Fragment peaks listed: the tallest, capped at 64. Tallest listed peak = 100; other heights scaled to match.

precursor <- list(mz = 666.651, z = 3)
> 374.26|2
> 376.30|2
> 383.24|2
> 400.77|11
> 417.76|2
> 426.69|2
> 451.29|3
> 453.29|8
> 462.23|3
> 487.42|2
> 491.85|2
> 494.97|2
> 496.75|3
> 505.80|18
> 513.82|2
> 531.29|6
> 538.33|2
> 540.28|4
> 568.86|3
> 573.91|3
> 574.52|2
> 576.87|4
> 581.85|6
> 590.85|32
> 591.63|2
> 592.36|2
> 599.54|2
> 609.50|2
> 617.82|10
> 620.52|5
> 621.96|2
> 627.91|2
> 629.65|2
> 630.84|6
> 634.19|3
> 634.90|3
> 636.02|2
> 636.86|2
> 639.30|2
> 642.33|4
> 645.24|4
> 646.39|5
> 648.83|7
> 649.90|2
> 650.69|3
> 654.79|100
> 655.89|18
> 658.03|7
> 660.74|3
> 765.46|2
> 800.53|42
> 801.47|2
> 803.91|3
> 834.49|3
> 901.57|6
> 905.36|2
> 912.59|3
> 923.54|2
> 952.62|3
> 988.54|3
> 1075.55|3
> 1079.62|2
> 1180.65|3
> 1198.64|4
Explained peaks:
mz,ion
800.53,y7
590.85,b10-H2O^2
505.80,b8^2
400.77,y7^2
453.29,b7-H2O^2
901.57,y8
1198.64,b10
451.29,y8^2
834.49,b6-H2O
988.54,y9
573.91,y11^2
1075.55,y10
374.26,y3
801.47,y7 M+1
765.46,b5
487.42,y4
Top candidate: (tmt)-AAS(ph)PESASSTPESLQAR
Reliability: 90%
Alternatives: n/a
Modified residues: a TMT 6/10/11-plex tag on the N-terminus and phosphorylation on S3 | Elemental formula: C76[13C]4H134N22[15N]O34P | Monoisotopic mass: 1996.9306 Da | Intensity explained: 36% | Backbone bonds with an ion: 8 of 16 | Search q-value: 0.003 | Protein's organism: Homo sapiens

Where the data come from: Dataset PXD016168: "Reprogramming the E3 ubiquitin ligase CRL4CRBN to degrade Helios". Sample from Homo sapiens. The sample: run type: fraction series; strain: Jurkat; material: cells; health: T-cell acute lymphoblastic leukemia cell line; time: 4 hours; tmt channels: vehicle (DMSO) x3, ALV1 1 µM, ALV2 1 µM; fraction: 21. Cleaved with trypsin. Instrument and fragmentation method: Orbitrap Fusion Lumos, CID. Fragments were measured at unit resolution, so match them within 0.5 m/z.